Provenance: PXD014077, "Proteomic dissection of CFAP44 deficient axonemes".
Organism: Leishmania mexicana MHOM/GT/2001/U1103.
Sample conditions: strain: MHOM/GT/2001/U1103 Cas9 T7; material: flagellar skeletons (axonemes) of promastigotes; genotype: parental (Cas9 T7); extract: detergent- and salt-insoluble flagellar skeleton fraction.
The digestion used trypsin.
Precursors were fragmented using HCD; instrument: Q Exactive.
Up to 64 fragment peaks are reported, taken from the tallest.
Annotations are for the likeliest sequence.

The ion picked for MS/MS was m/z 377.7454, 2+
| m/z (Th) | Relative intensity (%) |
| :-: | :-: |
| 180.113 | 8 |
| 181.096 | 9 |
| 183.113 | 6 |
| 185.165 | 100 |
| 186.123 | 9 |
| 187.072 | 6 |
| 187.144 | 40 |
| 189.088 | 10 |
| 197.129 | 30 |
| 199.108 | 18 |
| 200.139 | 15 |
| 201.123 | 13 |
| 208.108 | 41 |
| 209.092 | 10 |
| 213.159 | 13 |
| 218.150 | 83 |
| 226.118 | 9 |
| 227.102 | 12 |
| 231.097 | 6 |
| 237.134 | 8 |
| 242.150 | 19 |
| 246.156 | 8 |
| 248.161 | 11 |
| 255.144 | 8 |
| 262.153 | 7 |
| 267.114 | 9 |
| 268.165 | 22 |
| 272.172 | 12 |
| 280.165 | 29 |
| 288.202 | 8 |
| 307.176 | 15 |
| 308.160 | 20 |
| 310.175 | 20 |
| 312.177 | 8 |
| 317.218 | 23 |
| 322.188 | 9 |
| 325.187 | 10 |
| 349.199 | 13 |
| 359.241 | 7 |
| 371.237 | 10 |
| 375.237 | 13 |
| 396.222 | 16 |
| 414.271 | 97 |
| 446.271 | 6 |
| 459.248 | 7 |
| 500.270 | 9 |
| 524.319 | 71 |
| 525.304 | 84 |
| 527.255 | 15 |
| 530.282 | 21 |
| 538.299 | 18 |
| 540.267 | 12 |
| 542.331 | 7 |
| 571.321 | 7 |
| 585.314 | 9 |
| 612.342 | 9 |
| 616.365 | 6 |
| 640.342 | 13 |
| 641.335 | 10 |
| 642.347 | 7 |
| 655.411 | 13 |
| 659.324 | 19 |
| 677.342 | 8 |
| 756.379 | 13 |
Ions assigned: {"218.15": "y(2)", "317.22": "y(3)", "414.27": "y(4)", "542.33": "y(5)", "655.41": "y(6)", "213.16": "b(2)", "200.14": "y(2)-H2O", "201.12": "y(2)-NH3", "525.30": "y(5)-NH3", "185.17": "a(2)", "268.17": "internal PVA", "325.19": "internal QPV", "396.22": "internal QPVA"}
Possible sequences:
1) VIQPVAK (prob. 0.99)
Molecular formula: C35H63N9O9
Calculated monoisotopic mass: 753.4749 Da
Precursor mass error: +1.8 ppm
Matched intensity: 41%
Cleavages seen: 5 of 6
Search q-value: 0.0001
Observed mass: 753.476 Da
Order taken from the database: A6-K7
Looks chimeric with: VTSSPEAFHR (3+), giving y(2) 312.18, y(3) 459.25, y(4) 530.28, y(5) 659.32, y(6) 756.38